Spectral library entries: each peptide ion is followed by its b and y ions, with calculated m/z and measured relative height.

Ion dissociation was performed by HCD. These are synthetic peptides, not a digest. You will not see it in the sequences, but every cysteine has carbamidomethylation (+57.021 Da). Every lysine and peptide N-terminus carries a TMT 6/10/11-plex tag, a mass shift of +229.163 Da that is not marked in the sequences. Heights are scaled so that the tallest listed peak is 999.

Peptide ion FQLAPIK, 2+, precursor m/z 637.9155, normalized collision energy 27
376.2757 = 250 y(1)+
377.2386 = 300 b(1)+
489.3598 = 40 y(2)+
505.2972 = 320 b(2)+
586.4125 = 999 y(3)+
618.3813 = 420 b(3)+
657.4497 = 500 y(4)+
689.4184 = 719 b(4)+
770.5338 = 210 y(5)+
898.5923 = 230 y(6)+

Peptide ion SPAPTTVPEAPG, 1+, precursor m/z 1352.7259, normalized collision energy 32
173.0921 = 10 y(2)+
244.1292 = 40 y(3)+
317.2022 = 160 b(1)+
470.2245 = 100 y(5)+
485.2921 = 300 b(3)+
569.2930 = 20 y(6)+
582.3448 = 10 b(4)+
683.3926 = 140 b(5)+
784.4402 = 759 b(6)+
868.4411 = 30 y(9)+
883.5087 = 999 b(7)+
980.5614 = 20 b(8)+
1036.5310 = 40 y(11)+
1109.6040 = 230 b(9)+
1180.6411 = 270 b(10)+

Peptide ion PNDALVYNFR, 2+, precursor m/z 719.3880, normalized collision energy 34
175.1190 = 999 y(1)+
322.1874 = 90 y(2)+
436.2303 = 40 y(3)+
441.2659 = 60 b(2)+
556.2928 = 819 b(3)+
599.2936 = 70 y(4)+
627.3300 = 200 b(4)+
698.3621 = 140 y(5)+
740.4140 = 440 b(5)+
839.4824 = 410 b(6)+
882.4832 = 689 y(7)+
997.5101 = 40 y(8)+
1002.5458 = 120 b(7)+
1111.5531 = 60 y(9)+
1116.5887 = 110 b(8)+

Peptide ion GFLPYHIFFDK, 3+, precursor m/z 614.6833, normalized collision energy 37
287.1917 = 20 b(1)+
376.2757 = 410 y(1)+
434.2601 = 140 b(2)+
472.7632 = 450 b(6)++
491.3027 = 200 y(2)+
518.2949 = 30 y(6)++
529.3052 = 80 b(7)++
547.3442 = 609 b(3)+
602.8395 = 20 b(8)++
638.3711 = 350 y(3)+
644.3969 = 90 b(4)+
648.3529 = 10 y(8)++
785.4395 = 679 y(4)+
807.4603 = 999 b(5)+
898.5236 = 200 y(5)+
944.5192 = 40 b(6)+
1035.5825 = 20 y(6)+

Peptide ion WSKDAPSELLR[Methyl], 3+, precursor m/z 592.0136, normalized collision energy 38
189.1346 = 629 y(1)+
302.2187 = 20 y(2)+
364.7187 = 20 y(6)++
415.3027 = 140 y(3)+
416.2495 = 110 b(1)+
430.7733 = 50 b(3)++
488.2868 = 999 b(4)++
503.2816 = 30 b(2)+
523.8054 = 250 b(5)++
544.3453 = 10 y(4)+
572.3318 = 30 b(6)++
615.8478 = 140 b(7)++
631.3774 = 50 y(5)+
636.3797 = 50 y(9)++
679.8957 = 260 y(10)++
680.3691 = 909 b(8)++
728.4301 = 190 y(6)+
736.9111 = 370 b(9)++
793.4531 = 120 b(10)++
799.4672 = 440 y(7)+
914.4942 = 40 y(8)+
975.5664 = 20 b(4)+
1359.7308 = 10 b(8)+

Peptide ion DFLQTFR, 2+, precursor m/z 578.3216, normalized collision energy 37
175.1190 = 999 y(1)+
322.1874 = 160 y(2)+
345.1971 = 699 b(1)+
423.2350 = 120 y(3)+
492.2656 = 719 b(2)+
551.2936 = 120 y(4)+
605.3496 = 919 b(3)+
664.3777 = 160 y(5)+
733.4082 = 859 b(4)+
811.4461 = 969 y(6)+
834.4559 = 480 b(5)+
981.5243 = 190 b(6)+

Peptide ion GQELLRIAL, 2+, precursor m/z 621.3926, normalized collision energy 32
132.1019 = 70 y(1)+
203.1390 = 220 y(2)+
287.1917 = 150 b(1)+
316.2231 = 20 y(3)+
415.2502 = 130 b(2)+
463.7847 = 999 b(6)++
472.3242 = 80 y(4)+
520.3267 = 250 b(7)++
544.2928 = 460 b(3)+
555.8453 = 579 b(8)++
585.4083 = 90 y(5)+
657.3769 = 619 b(4)+
698.4923 = 220 y(6)+
770.4610 = 180 b(5)+
827.5349 = 60 y(7)+
955.5935 = 60 y(8)+

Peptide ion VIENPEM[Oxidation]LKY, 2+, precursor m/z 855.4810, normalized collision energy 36
329.2386 = 999 b(1)+
442.3227 = 539 b(2)+
539.3391 = 400 y(2)+
571.3653 = 739 b(3)+
652.4232 = 240 y(3)+
685.4082 = 849 b(4)+
764.9441 = 60 b(9)++
782.4610 = 80 b(5)+
799.4586 = 70 y(4)+
911.5035 = 340 b(6)+
1025.5538 = 160 y(6)+
1058.5389 = 90 b(7)+
1139.5968 = 80 y(7)+
1171.6230 = 30 b(8)+
1268.6394 = 60 y(8)+
1381.7235 = 60 y(9)+

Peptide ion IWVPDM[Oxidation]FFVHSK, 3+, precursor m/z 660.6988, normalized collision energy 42
300.6870 = 330 y(3)++
343.2543 = 360 b(1)+
350.2212 = 30 y(4)++
376.2757 = 360 y(1)+
423.7554 = 20 y(5)++
463.3078 = 999 y(2)+
529.3336 = 539 b(2)+
570.8073 = 10 y(7)++
600.3667 = 659 y(3)+
628.4020 = 989 b(3)+
699.4351 = 190 y(4)+
840.4817 = 380 b(5)+
846.5035 = 70 y(5)+
987.5171 = 90 b(6)+
993.5719 = 20 y(6)+
1134.5856 = 30 b(7)+